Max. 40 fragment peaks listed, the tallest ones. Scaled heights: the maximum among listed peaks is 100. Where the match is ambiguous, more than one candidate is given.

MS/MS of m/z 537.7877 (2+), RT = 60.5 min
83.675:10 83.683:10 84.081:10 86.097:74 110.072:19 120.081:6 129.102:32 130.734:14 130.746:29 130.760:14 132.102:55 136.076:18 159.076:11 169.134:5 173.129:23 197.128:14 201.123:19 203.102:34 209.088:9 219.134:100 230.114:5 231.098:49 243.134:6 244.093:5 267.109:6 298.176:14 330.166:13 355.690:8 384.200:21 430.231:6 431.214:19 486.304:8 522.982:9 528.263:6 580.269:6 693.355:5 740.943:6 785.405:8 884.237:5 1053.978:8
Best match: TEVTPVTGASL, 99%
Chemical formula: C46H79N11O18; Calculated mass: 1073.5605 Da; Intensity explained: 60%; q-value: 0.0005; Observed mass: 1073.561 Da
Matched peaks:
219.134	y2+
86.097	Imm-L/I
132.102	y1+
231.098	b2+
203.102	a2+
201.123	y2-H2O+
431.214	b4+
298.176	int VTP
197.128	int PV
330.166	b3+
159.076	int TG
785.405	b8+
528.263	b5+
430.231	y5-H2O+
169.134	int PV-CO
230.114	int TGA

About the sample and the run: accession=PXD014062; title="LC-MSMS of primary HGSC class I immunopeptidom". Material from Homo sapiens was analysed. Sample conditions: material: ovarian tumor tissue; clinical group: high-grade serous ovarian carcinoma; extract: MHC class I immunoprecipitated peptides (W6/32). The spectra come from peptides that were not subjected to protease digestion. Acquisition was done on Q Exactive HF.